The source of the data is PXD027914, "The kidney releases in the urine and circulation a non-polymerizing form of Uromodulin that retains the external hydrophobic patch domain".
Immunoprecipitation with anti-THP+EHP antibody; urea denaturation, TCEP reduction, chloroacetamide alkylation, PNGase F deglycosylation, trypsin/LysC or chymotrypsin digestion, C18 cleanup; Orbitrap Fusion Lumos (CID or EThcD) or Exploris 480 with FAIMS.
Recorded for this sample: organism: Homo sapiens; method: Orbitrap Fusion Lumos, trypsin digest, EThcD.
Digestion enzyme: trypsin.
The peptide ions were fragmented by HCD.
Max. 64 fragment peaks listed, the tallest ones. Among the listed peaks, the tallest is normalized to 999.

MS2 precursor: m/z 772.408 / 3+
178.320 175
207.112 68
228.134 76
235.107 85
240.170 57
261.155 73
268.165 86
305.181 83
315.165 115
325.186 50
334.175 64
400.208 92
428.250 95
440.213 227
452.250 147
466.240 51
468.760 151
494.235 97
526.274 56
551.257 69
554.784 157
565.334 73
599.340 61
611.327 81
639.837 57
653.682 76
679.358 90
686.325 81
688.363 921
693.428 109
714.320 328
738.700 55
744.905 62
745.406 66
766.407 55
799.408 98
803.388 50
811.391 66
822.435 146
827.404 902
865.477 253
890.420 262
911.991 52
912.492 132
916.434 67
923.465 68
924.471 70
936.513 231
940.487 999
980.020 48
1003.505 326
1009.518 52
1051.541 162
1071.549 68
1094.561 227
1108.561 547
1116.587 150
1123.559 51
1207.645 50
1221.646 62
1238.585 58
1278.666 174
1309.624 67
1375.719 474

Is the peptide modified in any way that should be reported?
No, none to report.

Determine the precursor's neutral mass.
2314.202 Da; that is (m/z − 1.00728) times 3.

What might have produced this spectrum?
LNEHGYIIPGLGDAGDKIFGTK
Probability correct: 99%
Close rivals: nothing close

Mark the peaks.
228.134 is b2 | 268.165 is internal IPG | 305.181 is y3 | 325.186 is internal PGLG | 334.175 is internal GYI | 440.213 is internal PGLGD | 452.250 is y4 | 466.240 is a4 | 468.760 is y9++ | 494.235 is b4 | 526.274 is y10++ | 551.257 is b5 | 554.784 is y11++ | 565.334 is y5 | 611.327 is y12++ | 639.837 is y13++ | 653.682 is y19+++ | 679.358 is y14-H2O++ | 686.325 is a6 | 688.363 is y14++ | 693.428 is y6 | 714.320 is b6 | 744.905 is y15++ | 745.406 is y15++ M+1 | 766.407 is parent-H2O+++ | 799.408 is a7 | 803.388 is b16-NH3++ | 827.404 is b7 | 865.477 is y8 | 912.492 is a8 | 923.465 is b8-NH3 | 924.471 is b8-NH3 M+1 | 936.513 is y9 | 940.487 is b8 | 980.020 is y19++ | 1051.541 is y10 | 1094.561 is b10 | 1108.561 is y11 | 1207.645 is b11 | 1221.646 is y12 | 1278.666 is y13 | 1375.719 is y14
Probably mixed in: SINLLISDEELAAR [z=2] - 315.165 is b3 | 428.250 is b4 | 890.420 is y8 | 1003.505 is y9 | 1116.587 is y10